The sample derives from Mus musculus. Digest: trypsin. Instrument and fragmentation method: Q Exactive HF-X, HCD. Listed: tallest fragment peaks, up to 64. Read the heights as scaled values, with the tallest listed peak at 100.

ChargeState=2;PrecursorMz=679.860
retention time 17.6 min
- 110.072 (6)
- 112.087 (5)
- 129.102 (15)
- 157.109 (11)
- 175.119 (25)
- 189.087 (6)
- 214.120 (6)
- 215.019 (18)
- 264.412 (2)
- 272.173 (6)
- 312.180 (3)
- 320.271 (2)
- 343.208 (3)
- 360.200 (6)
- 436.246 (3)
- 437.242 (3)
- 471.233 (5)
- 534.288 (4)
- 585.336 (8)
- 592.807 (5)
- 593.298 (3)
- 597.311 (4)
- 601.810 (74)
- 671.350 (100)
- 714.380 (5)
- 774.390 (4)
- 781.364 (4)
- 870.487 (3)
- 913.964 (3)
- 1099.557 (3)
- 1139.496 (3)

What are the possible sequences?
VSRIEEREQGR, very strong, 99%

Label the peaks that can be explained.
y1 at 175.12, y3 at 360.20, y6 at 774.39, b3 at 343.21, b5 at 585.34, b6 at 714.38, b7 at 870.49, b10(2+) at 592.81, y1-H2O at 157.11, y4-H2O at 471.23, prec-NH3(2+) at 671.35, Imm-R-NH3 at 112.09

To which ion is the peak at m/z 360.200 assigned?
m/z 360.200 represents y3, namely the last 3 residues (QGR), charge 1+.

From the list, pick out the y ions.
y1, y3 and y6.

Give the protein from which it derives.
Protein Shroom3 (Shroom3, Q9QXN0), residues 775 to 785.

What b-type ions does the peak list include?
b3, b5, b6, b7 and b10.